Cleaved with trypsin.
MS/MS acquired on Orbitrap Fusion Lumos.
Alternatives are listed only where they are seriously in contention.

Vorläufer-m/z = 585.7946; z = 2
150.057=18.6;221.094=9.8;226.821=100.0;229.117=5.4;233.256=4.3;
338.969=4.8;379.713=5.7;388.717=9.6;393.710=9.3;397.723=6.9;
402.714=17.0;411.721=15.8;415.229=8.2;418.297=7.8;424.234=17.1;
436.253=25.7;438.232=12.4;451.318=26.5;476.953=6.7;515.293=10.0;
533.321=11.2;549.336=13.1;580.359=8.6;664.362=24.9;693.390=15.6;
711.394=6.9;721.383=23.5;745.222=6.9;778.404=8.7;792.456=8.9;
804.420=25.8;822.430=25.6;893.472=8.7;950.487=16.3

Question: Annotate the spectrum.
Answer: 150.057 = y1 | 221.094 = y2 | 436.253 = b1 | 549.336 = b2 | 664.362 = b3 | 721.383 = b4 | 822.430 = b5 | 893.472 = b6 | 950.487 = b7 | 804.420 = b5-H2O | 693.390 = a4

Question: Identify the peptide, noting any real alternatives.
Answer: [TMTpro]-MLDGTAGAM (99%)

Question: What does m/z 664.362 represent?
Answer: The ion at m/z 664.362 is b3, corresponding to the first 3 residues (MLD), charge 1+.

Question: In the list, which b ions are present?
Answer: b1, b2, b3, b4, b5, b6 and b7.

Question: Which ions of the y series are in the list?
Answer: y1 and y2.

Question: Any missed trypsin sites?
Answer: There are none.